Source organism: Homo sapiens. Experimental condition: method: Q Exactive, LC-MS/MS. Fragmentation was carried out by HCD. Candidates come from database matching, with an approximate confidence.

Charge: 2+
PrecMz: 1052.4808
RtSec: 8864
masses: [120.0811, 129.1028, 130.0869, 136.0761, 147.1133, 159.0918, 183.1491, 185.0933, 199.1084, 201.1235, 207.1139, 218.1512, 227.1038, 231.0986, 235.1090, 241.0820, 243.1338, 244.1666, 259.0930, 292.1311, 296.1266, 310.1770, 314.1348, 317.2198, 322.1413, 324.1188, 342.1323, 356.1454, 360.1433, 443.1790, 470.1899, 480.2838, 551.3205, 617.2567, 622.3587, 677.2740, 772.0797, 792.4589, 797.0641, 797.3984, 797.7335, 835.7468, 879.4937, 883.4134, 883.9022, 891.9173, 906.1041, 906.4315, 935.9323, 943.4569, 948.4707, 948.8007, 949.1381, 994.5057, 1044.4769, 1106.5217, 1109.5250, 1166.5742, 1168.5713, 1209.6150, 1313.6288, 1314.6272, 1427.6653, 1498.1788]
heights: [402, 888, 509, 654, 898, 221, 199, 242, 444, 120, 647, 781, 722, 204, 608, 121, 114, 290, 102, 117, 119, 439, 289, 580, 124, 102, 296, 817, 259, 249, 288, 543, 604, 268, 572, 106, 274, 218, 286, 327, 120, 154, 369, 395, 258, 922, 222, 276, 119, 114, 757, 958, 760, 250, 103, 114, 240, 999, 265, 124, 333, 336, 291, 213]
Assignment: SFSPEENFGDDSGLAAYVAK
Confidence in the match: 0.99
Chemical formula: C93H134N22O34
Monoisotopic mass: 2102.9433 Da
Share of listed intensity explained: 61%
Bonds covered: 12 of 19
Taxon: Homo sapiens
Precursor neutral mass: 2102.947 Da
Peak assignments: y(1)+ (147.1133), y(2)+ (218.1512), y(3)+ (317.2198), y(4)+ (480.2838), y(5)+ (551.3205), y(6)+ (622.3587), y(8)+ (792.4589), y(9)+ (879.4937), y(12)+ (1166.5742), y(17)++ (891.9173), b(2)+ (235.1090), b(3)+ (322.1413), b(6)+ (677.2740), y(1)-H2O+ (129.1028), y(1)-NH3+ (130.0869), y(2)-NH3+ (201.1235), a(2)+ (207.1139), internal SP (185.0933), internal PE-CO (199.1084), internal PE (227.1038), internal EE-CO (231.0986), internal EE-H2O (241.0820), internal EE (259.0930), internal SPE-H2O (296.1266), internal SPE (314.1348), internal PEE (356.1454), internal SPEE (443.1790), internal PEEN (470.1899), internal PEENF (617.2567), imm. F (120.0811), imm. Y (136.0761)